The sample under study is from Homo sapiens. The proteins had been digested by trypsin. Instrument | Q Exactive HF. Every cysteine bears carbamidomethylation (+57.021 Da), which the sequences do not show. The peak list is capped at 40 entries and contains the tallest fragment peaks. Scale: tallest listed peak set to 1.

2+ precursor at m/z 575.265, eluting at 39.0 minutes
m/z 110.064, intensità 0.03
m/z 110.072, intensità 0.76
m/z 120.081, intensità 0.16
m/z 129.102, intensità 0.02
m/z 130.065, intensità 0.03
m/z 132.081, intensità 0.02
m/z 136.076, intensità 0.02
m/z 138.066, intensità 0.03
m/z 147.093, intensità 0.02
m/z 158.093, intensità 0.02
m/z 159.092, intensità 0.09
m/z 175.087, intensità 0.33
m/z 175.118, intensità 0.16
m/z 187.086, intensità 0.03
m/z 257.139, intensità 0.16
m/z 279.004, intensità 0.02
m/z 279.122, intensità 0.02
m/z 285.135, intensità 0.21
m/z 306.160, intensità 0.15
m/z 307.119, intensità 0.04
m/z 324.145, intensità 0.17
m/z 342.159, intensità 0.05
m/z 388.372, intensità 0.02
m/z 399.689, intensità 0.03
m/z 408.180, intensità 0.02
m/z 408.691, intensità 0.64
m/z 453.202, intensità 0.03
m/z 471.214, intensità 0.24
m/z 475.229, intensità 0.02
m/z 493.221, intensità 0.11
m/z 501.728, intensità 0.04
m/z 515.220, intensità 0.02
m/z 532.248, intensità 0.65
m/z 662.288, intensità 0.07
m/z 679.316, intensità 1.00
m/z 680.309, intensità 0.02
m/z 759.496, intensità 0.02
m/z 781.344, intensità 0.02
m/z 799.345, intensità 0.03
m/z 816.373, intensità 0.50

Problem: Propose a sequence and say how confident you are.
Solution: FWHFGGNER, probability 0.99

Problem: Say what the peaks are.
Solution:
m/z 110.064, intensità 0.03 ?
m/z 110.072, intensità 0.76 imm(H)
m/z 120.081, intensità 0.16 imm(F)
m/z 129.102, intensità 0.02 ?
m/z 130.065, intensità 0.03 ?
m/z 132.081, intensità 0.02 ?
m/z 136.076, intensità 0.02 ?
m/z 138.066, intensità 0.03 ?
m/z 147.093, intensità 0.02 ?
m/z 158.093, intensità 0.02 y1-17
m/z 159.092, intensità 0.09 imm(W)
m/z 175.087, intensità 0.33 ?
m/z 175.118, intensità 0.16 y1
m/z 187.086, intensità 0.03 ?
m/z 257.139, intensità 0.16 HF-28 internal
m/z 279.004, intensità 0.02 ?
m/z 279.122, intensità 0.02 ?
m/z 285.135, intensità 0.21 HF internal
m/z 306.160, intensità 0.15 a2
m/z 307.119, intensità 0.04 ?
m/z 324.145, intensità 0.17 WH internal
m/z 342.159, intensità 0.05 HFG internal
m/z 388.372, intensità 0.02 ?
m/z 399.689, intensità 0.03 y7-18^2+
m/z 408.180, intensità 0.02 ?
m/z 408.691, intensità 0.64 y7^2+
m/z 453.202, intensità 0.03 b3-18
m/z 471.214, intensità 0.24 b3
m/z 475.229, intensità 0.02 y4
m/z 493.221, intensità 0.11 y8-17^2+
m/z 501.728, intensità 0.04 y8^2+
m/z 515.220, intensità 0.02 y5-17
m/z 532.248, intensità 0.65 y5
m/z 662.288, intensità 0.07 y6-17
m/z 679.316, intensità 1.00 y6
m/z 680.309, intensità 0.02 ?
m/z 759.496, intensità 0.02 ?
m/z 781.344, intensità 0.02 ?
m/z 799.345, intensità 0.03 y7-17
m/z 816.373, intensità 0.50 y7

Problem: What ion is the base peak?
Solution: The ion observed at m/z 679.316 is y6. It represents the last 6 residues (FGGNER), charge 1+.

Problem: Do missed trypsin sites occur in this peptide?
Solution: None present.

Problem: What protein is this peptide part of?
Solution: Glycine N-acyltransferase (GLYAT, Q6IB77), residues 184 to 192.